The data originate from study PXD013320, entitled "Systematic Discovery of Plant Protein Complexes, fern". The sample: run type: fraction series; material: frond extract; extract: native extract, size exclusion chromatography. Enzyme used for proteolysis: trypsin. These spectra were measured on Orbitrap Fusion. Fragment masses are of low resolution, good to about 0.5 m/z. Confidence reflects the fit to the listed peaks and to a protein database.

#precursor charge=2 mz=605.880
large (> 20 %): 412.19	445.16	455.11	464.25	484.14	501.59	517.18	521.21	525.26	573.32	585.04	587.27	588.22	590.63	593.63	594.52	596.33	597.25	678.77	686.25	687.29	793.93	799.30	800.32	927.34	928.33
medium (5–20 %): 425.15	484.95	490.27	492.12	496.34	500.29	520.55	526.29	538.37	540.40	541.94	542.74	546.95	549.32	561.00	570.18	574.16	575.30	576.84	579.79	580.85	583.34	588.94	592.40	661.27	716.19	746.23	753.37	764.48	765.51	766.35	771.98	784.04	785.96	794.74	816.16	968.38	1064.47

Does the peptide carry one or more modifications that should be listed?
Modifications to report: none.

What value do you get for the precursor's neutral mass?
It comes to 1209.745 Da, via (m/z − 1.00728) × 2.

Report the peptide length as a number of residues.
Peptide length = 11 residues.

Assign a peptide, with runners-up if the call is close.
1. IGIQIIQNALK - 99%

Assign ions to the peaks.
mz,ion
412.19,b4+
445.16,y4+
525.26,b5+
526.29,b5+ isotope
573.32,y5+
686.25,y6+
687.29,y6+ isotope
766.35,b7+
799.30,y7+
927.34,y8+
928.33,y8+ isotope
1064.47,b10+